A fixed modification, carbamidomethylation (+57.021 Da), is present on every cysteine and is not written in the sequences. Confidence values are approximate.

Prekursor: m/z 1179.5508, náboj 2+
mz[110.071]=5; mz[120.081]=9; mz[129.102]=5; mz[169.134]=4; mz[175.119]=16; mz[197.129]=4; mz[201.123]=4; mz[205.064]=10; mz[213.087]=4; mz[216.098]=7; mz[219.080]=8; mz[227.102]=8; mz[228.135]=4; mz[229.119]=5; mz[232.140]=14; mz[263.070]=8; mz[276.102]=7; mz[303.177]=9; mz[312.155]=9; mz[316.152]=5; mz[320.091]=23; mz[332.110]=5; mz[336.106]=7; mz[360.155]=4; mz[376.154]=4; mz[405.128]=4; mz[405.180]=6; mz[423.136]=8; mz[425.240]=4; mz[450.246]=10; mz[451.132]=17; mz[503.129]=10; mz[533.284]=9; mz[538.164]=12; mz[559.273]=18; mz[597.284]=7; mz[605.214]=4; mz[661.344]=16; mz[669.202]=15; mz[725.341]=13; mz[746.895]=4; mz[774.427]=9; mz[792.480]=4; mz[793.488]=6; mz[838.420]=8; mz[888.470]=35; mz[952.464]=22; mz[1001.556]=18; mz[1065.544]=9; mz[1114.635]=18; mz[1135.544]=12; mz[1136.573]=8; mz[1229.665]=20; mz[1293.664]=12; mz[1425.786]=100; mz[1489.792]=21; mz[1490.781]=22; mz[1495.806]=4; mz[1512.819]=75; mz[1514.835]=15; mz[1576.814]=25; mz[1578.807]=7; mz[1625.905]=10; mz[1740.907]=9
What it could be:
#1 MSM(ox)GMDISPVDLINIQM(ox)FAGR (0.55)
#2 MSMGM(ox)DISPVDLINIQM(ox)FAGR (0.40)
Same sequence; the site is what is uncertain.
Precursor neutral mass: 2357.087 Da
Fragment matches under the best match: {"immonium F": 120.081, "y1": 175.119, "b2": 219.080, "y2": 232.140, "y3": 303.177, "int. PVD": 312.155, "int. DIS": 316.152, "int. M(ox)GM": 336.106, "b4-H2O": 405.128, "b4": 423.136, "int. PVDL": 425.240, "y4": 450.246, "int. M(ox)GMD": 451.132, "y5-CH4SO": 533.284, "y5": 597.284, "y6-CH4SO": 661.344, "b6": 669.202, "y6": 725.341, "y7-CH4SO": 774.427, "y7": 838.420, "y8-CH4SO": 888.470, "y8": 952.464, "y9-CH4SO": 1001.556, "y9": 1065.544, "y10-CH4SO": 1114.635, "y11-CH4SO": 1229.665, "y11": 1293.664, "y13-CH4SO": 1425.786, "y13": 1489.792, "y14-CH4SO": 1512.819, "y14": 1576.814, "y15-CH4SO": 1625.905}

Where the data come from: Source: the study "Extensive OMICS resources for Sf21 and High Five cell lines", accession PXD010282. Species in the dataset: Spodoptera frugiperda and Trichoplusia ni. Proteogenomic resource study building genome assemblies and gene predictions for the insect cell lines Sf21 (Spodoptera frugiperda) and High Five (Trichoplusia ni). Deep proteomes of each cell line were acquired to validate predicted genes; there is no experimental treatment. Conditions of this sample: strain: Sf21; material: cells; extract: tryptic peptides, high pH reversed-phase prefractionated; method: MaxQuant Andromeda peak list, HCD FTMS. The proteins had been digested by trypsin. Where isotope peaks gave a fragment's charge, it was converted to its singly charged m/z.